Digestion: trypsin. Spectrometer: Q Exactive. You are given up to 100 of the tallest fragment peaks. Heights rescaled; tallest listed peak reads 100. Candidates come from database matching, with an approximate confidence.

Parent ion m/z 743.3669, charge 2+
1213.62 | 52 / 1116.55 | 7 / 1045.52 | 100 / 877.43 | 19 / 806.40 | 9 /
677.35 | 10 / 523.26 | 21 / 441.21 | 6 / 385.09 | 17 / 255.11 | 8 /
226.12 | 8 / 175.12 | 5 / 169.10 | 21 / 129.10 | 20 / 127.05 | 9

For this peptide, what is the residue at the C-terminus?
The residue is arginine (R).

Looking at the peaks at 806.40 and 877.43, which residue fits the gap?
The step is 71.03; alanine (A) has residue mass 71.04 and matches it.

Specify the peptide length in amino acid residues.
15 residues.

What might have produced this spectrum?
GSQPAPAAESQSSLR
Probability correct: 99%

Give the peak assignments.
y10 = 1045.52; y12 = 1213.62; y10^2+ = 523.26; internal PA = 169.10; y8 = 877.43; y6 = 677.35; b2-H2O = 127.05; y7 = 806.40; internal QP = 226.12; b3-H2O = 255.11; y11 = 1116.55; b5 = 441.21; y1 = 175.12

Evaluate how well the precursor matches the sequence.
A theoretical m/z of 743.3682 puts the error at -1.8 ppm.

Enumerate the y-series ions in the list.
y1, y6, y7, y8, y10, y11 and y12.

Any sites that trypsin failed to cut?
No missed sites.